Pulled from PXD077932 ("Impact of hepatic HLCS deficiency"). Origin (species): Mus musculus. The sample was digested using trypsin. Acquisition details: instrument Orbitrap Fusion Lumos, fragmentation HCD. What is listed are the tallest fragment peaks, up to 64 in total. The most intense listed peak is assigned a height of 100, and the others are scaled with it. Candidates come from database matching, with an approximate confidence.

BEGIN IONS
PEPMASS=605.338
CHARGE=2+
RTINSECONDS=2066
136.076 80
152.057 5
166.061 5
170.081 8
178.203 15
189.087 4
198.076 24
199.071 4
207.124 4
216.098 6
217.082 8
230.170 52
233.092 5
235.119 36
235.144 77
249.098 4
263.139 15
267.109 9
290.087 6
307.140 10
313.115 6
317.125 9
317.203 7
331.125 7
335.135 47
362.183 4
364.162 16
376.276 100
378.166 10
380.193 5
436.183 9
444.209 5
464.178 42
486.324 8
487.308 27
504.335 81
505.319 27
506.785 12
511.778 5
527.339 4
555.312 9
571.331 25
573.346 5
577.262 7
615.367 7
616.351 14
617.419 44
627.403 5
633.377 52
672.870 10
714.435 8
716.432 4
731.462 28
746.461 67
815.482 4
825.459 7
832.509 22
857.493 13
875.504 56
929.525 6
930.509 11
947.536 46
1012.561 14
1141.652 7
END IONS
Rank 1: YVDTNLQK[TMT6plex]
Reliability: 99%
Other possibilities: none in contention
Theoretical neutral mass: 1208.6604 Da
Explained intensity: 51%
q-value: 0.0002
Measured neutral mass: 1208.661 Da
Matched peaks: 376.276 -> y1 | 504.335 -> y2 | 617.419 -> y3 | 731.462 -> y4 | 832.509 -> y5 | 947.536 -> y6 | 263.139 -> b2 | 378.166 -> b3 | 486.324 -> y2-H2O | 487.308 -> y2-NH3 | 714.435 -> y4-NH3 | 815.482 -> y5-NH3 | 929.525 -> y6-H2O | 930.509 -> y6-NH3 | 235.144 -> a2 | 189.087 -> internal DT-CO | 199.071 -> internal DT-H2O | 216.098 -> internal TN | 217.082 -> internal DT | 313.115 -> internal DTN-H2O | 331.125 -> internal DTN | 444.209 -> internal DTNL | 136.076 -> imm. Y | 230.170 -> intact tag